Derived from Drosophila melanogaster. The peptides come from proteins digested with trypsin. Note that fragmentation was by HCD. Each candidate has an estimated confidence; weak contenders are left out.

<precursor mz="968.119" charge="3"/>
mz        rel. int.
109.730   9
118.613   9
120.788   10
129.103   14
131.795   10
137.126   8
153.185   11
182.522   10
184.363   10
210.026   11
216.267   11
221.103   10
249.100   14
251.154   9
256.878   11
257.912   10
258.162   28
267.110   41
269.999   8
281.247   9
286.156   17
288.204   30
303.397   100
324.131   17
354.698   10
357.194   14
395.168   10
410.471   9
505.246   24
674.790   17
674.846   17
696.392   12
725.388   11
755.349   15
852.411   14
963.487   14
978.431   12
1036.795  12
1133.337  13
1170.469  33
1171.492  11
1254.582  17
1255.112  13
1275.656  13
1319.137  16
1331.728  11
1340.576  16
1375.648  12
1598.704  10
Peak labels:
267.11,b2
505.25,y4
324.13,b3
755.35,b14-H2O(2+)
249.10,b2-H2O
129.10,y1-H2O
1375.65,y13
978.43,y9
395.17,b4
Candidate: EHGAPVDENRHLGDLGNIEATGDC(cam)PTK
Confidence: 60%
Alternatives: other, 40%